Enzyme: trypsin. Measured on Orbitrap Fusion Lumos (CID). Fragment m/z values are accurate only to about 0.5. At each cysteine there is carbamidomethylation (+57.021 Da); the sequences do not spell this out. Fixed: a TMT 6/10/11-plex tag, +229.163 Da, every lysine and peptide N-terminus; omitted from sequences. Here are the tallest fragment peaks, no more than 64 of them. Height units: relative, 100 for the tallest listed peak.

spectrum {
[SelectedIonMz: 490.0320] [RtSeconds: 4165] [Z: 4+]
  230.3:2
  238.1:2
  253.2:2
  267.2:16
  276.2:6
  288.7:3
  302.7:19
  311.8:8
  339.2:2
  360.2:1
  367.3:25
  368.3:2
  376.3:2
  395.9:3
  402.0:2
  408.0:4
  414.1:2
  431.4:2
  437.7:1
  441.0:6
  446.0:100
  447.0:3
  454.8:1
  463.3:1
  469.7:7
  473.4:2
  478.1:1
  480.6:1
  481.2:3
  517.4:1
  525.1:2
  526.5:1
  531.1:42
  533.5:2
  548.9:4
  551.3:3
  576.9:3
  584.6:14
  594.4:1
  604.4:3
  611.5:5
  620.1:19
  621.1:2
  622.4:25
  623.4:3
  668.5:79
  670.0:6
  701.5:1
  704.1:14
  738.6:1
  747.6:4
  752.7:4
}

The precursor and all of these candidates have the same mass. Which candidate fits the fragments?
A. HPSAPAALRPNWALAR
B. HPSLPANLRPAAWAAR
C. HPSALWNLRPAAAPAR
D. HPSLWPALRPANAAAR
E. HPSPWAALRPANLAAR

Answer: A, HPSAPAALRPNWALAR. Per candidate, the matched b and y ions number 19 for A, 10 for B, 16 for C, 10 for D and 10 for E.

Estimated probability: 99%
Assignments: 446.0 y12+++, 668.5 y12++, 531.1 y15+++, 622.4 b4+, 367.3 b1+, 620.1 y11++, 302.7 b4-H2O++, 267.2 b3-H2O++, 584.6 y10++, 704.1 y13++, 548.9 y9++, 747.6 y14++, 623.4 b4+ isotope, 604.4 b4-H2O+, 551.3 b3+, 368.3 b1+ isotope, 339.2 a1+